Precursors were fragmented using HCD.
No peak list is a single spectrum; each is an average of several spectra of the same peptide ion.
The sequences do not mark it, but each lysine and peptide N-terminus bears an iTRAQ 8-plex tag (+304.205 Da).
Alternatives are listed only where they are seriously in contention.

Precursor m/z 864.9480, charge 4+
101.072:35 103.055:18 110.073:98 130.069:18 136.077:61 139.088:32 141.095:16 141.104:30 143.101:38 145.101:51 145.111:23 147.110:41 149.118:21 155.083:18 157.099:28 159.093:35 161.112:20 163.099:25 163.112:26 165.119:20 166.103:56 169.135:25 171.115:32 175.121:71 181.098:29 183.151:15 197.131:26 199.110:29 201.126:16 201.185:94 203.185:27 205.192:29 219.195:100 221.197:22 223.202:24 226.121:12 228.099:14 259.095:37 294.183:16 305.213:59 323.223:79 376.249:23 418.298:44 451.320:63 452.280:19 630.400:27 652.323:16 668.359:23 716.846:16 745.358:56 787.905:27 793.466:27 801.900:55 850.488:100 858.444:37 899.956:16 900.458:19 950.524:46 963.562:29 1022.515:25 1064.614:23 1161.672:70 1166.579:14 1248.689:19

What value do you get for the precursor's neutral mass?
3455.763 Da; that is (m/z − 1.00728) times 4.

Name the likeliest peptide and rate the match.
FTDAQGNQHEGIITSGTFSPTLGYSIALAR [0.99]

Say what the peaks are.
imm. Q at 101.072; imm. H at 110.073; imm. Y at 136.077; y1+ at 175.121; whole tag at 305.213; b1+ at 452.280; y6+ at 630.400; b9++ at 652.323; b3+ at 668.359; b10++ at 716.846; b11++ at 745.358; y7+ at 793.466; b12++ at 801.900; y8+ at 850.488; b13++ at 858.444; b14-H2O++ at 899.956; b14-NH3++ at 900.458; y9+ at 963.562; b17-H2O++ at 1022.515; y10+ at 1064.614; y11+ at 1161.672; b8+ at 1166.579; y12+ at 1248.689

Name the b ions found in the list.
b1, b3, b8, b9, b10, b11, b12 and b13.

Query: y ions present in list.
y1, y6, y7, y8, y9, y10, y11 and y12.